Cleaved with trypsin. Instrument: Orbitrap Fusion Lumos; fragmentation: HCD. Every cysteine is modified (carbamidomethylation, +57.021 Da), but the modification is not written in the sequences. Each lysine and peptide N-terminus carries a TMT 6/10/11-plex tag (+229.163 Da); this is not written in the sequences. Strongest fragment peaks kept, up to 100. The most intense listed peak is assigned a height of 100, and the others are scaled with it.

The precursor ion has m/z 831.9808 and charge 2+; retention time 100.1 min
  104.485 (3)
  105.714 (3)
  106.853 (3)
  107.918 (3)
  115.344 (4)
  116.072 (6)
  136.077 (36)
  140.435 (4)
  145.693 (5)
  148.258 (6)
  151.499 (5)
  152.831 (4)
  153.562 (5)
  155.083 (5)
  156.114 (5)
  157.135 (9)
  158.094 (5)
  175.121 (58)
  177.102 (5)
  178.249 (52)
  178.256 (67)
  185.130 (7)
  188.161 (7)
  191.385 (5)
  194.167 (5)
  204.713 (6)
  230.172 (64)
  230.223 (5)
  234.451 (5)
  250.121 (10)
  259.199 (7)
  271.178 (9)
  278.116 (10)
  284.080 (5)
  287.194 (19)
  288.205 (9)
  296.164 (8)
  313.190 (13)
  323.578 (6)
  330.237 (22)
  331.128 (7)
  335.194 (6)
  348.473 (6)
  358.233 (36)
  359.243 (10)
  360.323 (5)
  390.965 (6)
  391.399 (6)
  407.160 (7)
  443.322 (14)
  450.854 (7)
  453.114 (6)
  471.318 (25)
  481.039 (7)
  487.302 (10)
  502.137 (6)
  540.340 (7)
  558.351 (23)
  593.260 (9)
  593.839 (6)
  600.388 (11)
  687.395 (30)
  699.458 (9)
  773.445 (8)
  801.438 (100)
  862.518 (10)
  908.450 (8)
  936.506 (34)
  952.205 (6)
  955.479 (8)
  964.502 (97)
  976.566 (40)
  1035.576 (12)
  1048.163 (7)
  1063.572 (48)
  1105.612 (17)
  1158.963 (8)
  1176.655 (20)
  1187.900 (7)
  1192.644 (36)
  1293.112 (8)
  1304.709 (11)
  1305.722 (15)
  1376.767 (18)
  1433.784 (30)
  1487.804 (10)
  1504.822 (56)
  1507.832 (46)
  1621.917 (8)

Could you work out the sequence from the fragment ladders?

The precursor m/z of 831.9808 at charge 2+ translates to a neutral mass of 1661.947 Da.

Series: y; read from: C-terminus; start: water plus a proton (19.018):
y1 175.121: +156.103 = R
y2 288.205: +113.084 = L/I
y3 359.243: +71.038 = A
y4 487.302: +128.059 = Q
y5 600.388: +113.086 = L/I
y6 699.458: +99.070 = V
y7 862.518: +163.060 = Y
y8 976.566: +114.048 = N
y9 1105.612: +129.046 = E
y10 1192.644: +87.032 = S
y11 1305.722: +113.078 = L/I
y12 1376.767: +71.045 = A
Last y ion to whole peptide (MH+): 286.19 = G with the terminal +229.16

b ladder (N-terminus first), start = proton (1.007):
b1 287.194: +286.187 = G with the terminal +229.16
b2 358.233: +71.039 = A
b3 471.318: +113.085 = L/I
b4 558.351: +87.033 = S
b5 687.395: +129.044 = E
b6 801.438: +114.043 = N
b7 964.502: +163.064 = Y
b8 1063.572: +99.070 = V
b9 1176.655: +113.083 = L/I
b10 1304.709: +128.054 = Q
From the final b ion to the whole peptide (MH+ minus water): 340.23 = residues left unassigned

GALSENYVLQALR matches; calculated mass 1661.930 Da. Telling L from I takes more than these masses.

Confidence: 0.99
Fragment annotation: 136.077: imm(Y), 157.135: AL-28 internal, 158.094: y1-17, 175.121: y1, 185.130: AL internal, 230.172: cleaved tag, 250.121: NY-28 internal, 259.199: a1, 271.178: y2-17, 278.116: NY internal, 287.194: b1, 288.205: y2, 313.190: LQA internal, 330.237: a2, 331.128: SEN internal, 358.233: b2, 359.243: y3, 407.160: ENY internal, 443.322: a3, 471.318: b3, 487.302: y4, 540.340: b4-18, 558.351: b4, 600.388: y5, 687.395: b5, 699.458: y6, 773.445: a6, 801.438: b6, 862.518: y7, 936.506: a7, 964.502: b7, 976.566: y8, 1035.576: a8, 1063.572: b8, 1105.612: y9, 1176.655: b9, 1192.644: y10, 1304.709: b10, 1305.722: y11, 1376.767: y12